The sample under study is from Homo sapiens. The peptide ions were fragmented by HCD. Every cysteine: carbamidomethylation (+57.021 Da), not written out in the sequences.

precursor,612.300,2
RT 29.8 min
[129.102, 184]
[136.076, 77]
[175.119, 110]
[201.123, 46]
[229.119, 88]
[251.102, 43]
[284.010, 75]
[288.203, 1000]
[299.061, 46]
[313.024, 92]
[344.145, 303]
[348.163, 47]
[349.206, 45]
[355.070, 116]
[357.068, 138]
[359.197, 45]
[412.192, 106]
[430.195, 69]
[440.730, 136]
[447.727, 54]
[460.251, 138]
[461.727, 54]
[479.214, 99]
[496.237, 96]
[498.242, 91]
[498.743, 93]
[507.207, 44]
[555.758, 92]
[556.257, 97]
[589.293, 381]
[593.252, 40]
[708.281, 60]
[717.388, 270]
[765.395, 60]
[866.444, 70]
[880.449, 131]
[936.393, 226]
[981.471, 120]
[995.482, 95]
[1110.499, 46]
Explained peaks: {"175.12": "y1", "288.20": "y2", "460.25": "y4", "589.29": "y5", "717.39": "y6", "359.20": "y6^2", "880.45": "y7", "440.73": "y7^2", "995.48": "y8", "498.24": "y8^2", "1110.50": "y9", "555.76": "y9^2", "229.12": "b2", "344.15": "b3", "507.21": "b4", "936.39": "b8", "201.12": "a2", "479.21": "a4", "430.20": "int KEGD", "136.08": "imm Y", "498.74": "y8^2 isotope", "556.26": "y9^2 isotope"}
Candidates:
1. LDDYKEGDLR (99%)
Modifications: none
Bond coverage: 8 of 9
Measured neutral mass: 1222.585 Da